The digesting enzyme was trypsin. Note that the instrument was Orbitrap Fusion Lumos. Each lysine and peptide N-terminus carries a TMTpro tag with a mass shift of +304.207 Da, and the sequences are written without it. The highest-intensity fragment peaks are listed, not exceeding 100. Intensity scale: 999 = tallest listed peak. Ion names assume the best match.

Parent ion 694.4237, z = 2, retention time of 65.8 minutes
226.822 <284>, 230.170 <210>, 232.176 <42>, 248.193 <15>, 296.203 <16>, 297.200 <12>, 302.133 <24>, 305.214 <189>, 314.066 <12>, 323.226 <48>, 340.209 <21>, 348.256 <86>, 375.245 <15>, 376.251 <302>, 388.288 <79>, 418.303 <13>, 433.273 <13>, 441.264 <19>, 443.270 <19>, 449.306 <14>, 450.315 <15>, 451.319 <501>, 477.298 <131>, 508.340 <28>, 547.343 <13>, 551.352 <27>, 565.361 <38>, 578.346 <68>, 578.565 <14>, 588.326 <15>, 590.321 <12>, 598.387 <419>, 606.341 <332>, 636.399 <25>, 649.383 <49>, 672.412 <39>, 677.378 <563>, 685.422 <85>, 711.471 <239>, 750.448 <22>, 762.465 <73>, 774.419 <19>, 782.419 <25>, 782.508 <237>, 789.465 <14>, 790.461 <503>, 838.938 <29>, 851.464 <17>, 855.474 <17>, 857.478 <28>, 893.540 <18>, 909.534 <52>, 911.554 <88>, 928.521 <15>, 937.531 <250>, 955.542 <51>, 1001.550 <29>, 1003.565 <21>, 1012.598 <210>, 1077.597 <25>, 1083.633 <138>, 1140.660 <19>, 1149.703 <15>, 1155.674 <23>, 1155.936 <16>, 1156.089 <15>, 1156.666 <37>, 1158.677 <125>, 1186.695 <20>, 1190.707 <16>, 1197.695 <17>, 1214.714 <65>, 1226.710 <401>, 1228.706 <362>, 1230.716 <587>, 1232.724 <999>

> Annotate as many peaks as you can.
677.378 = b4; 790.461 = b5; 451.319 = y1; 598.387 = y2; 606.341 = b3; 376.251 = b1; 937.531 = b6; 711.471 = y3; 782.508 = y4; 1012.598 = y6; 305.214 = cleaved tag; 477.298 = b2; 911.554 = y5; 348.256 = a1; 685.422 = prec-H2O^2; 762.465 = a5; 578.346 = a3; 909.534 = a6; 649.383 = a4; 302.133 = int(TEA); 893.540 = y5-H2O; 588.326 = b3-H2O; 449.306 = a2

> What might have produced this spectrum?
ATEALFK (confident, 99%)

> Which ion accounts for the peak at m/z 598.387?
At m/z 598.387 the ion is y2, which denotes the last 2 residues (FK), charge 1+.